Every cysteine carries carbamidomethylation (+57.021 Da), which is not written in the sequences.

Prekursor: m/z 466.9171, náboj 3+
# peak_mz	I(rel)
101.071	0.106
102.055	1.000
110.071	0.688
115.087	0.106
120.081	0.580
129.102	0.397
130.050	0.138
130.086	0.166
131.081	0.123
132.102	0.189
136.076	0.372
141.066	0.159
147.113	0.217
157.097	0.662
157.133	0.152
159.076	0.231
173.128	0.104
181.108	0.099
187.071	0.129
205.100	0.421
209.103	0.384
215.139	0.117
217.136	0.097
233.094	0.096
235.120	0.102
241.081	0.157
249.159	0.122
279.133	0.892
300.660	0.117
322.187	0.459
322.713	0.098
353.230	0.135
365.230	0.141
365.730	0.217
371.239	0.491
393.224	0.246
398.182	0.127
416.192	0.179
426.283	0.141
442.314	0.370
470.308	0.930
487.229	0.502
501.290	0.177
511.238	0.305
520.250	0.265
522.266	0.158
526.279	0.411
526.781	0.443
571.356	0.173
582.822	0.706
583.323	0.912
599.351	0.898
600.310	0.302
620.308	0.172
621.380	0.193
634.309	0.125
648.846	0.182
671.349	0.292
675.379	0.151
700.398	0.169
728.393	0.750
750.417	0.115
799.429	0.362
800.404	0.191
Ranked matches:
* RITVEEALAHPY (prob. 99%)
Calculated mass: 1397.7303 Da | Explained intensity: 48% | Cleavages seen: 8 of 11 | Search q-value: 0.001 | Source protein: Mitogen-activated protein kinase 3 (MAPK3, P27361) | Residues: 318-329 | Organism: Homo sapiens | Neutral mass: 1397.729 Da | Peptide ends: one end was not made by the enzyme | Stretches of unproven order: R1-T3, P11-Y12
Peak labels: [(102.055, "immonium E"), (110.071, "immonium H"), (136.076, "immonium Y"), (279.133, "y2"), (300.660, "y5 2+"), (322.187, "internal LAH"), (353.230, "b3-H2O"), (371.239, "b3"), (393.224, "internal ALAH"), (398.182, "y3-H2O"), (416.192, "y3"), (442.314, "a4"), (470.308, "b4"), (487.229, "y4"), (571.356, "a5"), (599.351, "b5"), (600.310, "y5"), (671.349, "y6"), (700.398, "a6"), (728.393, "b6"), (799.429, "b7")]

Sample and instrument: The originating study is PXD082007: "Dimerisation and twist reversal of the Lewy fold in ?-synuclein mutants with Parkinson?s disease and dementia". The material is from Homo sapiens. Sample details: material: brain; extract: sarkosyl-insoluble fraction; method: label-free LC-MS/MS, Q Exactive Plus. Protease used: trypsin. Tandem mass spectra were obtained by HCD.